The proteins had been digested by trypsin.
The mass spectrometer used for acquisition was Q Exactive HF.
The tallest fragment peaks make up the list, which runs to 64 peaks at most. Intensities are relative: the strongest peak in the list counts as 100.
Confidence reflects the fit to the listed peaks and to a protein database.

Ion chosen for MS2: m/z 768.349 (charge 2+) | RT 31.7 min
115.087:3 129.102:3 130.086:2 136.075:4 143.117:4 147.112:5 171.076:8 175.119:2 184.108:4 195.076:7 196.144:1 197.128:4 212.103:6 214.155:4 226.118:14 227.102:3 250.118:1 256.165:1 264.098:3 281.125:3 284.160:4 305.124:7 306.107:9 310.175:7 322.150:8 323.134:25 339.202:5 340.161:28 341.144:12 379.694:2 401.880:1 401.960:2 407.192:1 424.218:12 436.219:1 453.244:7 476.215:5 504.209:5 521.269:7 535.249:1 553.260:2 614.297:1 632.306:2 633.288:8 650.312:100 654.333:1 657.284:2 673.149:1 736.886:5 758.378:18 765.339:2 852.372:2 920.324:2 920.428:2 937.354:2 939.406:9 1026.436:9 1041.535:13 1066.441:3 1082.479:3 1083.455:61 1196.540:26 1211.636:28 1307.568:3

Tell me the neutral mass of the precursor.
1534.683 Da; that is (m/z − 1.00728) times 2.

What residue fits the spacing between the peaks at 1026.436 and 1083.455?
They sit 57.019 apart, and that matches glycine (G) (residue mass 57.021).

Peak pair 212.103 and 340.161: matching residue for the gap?
A difference of 128.058 is observed; it matches glutamine (Q), residue mass 128.059.

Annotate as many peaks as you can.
{"y1+": 147.112, "y2+": 310.175, "y3+": 424.218, "y4+": 553.260, "y5+": 650.312, "y6+": 765.339, "y7+": 852.372, "y8+": 939.406, "y9+": 1026.436, "y10+": 1083.455, "y11+": 1196.540, "b2+": 212.103, "b3+": 340.161, "b4+": 453.244, "y1-H2O+": 129.102, "y1-NH3+": 130.086, "y3-NH3+": 407.192, "y4-H2O+": 535.249, "y5-H2O+": 632.306, "y5-NH3+": 633.288, "y12-NH3+": 1307.568, "b2-NH3+": 195.076, "b3-H2O+": 322.150, "b3-NH3+": 323.134, "b4-NH3+": 436.219, "a2+": 184.108, "internal PQ": 226.118, "internal PE": 227.102, "internal PQI": 339.202, "internal PEN": 341.144, "internal PENY": 504.209, "imm Y": 136.075}

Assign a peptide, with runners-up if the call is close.
NPQIGSSSDPENYK
Match confidence: confident, 99%
Runners-up: -

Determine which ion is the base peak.
The peak at m/z 650.312 is the ion y5+, which here means the last 5 residues (PENYK), charge 1+.

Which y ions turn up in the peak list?
y1, y2, y3, y4, y5, y6, y7, y8, y9, y10 and y11.